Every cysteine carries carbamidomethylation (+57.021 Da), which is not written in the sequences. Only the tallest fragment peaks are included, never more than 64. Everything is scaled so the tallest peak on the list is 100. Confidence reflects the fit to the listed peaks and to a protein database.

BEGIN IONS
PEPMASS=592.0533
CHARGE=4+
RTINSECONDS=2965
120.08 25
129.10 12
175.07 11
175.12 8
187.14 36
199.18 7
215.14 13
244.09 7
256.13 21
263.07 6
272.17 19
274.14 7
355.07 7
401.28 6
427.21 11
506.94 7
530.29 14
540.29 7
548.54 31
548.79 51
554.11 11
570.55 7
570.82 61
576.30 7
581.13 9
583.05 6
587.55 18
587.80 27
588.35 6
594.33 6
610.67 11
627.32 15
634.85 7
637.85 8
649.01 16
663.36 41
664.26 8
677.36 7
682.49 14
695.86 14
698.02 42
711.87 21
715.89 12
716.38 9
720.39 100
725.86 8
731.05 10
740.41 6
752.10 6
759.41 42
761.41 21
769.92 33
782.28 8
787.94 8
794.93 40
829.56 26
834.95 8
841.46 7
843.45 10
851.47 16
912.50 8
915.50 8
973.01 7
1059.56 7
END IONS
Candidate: SSVM[+15.9949]DGAIASGVSKFATLSLHDR (prob. 0.99)
Modified residues: oxidation on M4
Molecular formula: C100H165N29O35S
From protein: WD repeat-containing protein 20 (WDR20, Q8TBZ3)
Protein positions: 447-469
Species: Homo sapiens
Precursor neutral mass: 2364.184 Da
Annotated peaks: 120.08: F immonium, 175.07: b2, 175.12: y1, 244.09: internal DGA, 256.13: b3-H2O, 274.14: b3, 427.21: y3, 530.29: y9^2, 540.29: y4, 548.54: y21^4, 548.79: y21^4 iso1, 587.55: parent-H2O^4, 587.80: parent-NH3^4, 594.33: y10^2, 610.67: y18^3, 627.32: y5, 637.85: y11^2, 649.01: y19^3, 664.26: b7, 698.02: y20^3, 715.89: y13^2, 731.05: y21^3, 740.41: y6, 759.41: y14^2, 794.93: y15^2, 841.46: y7, 851.47: y16^2, 912.50: y8, 915.50: y18^2, 973.01: y19^2, 1059.56: y9

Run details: The origin of the sample is Homo sapiens. Proteolysis was carried out with trypsin. Acquired with HCD fragmentation.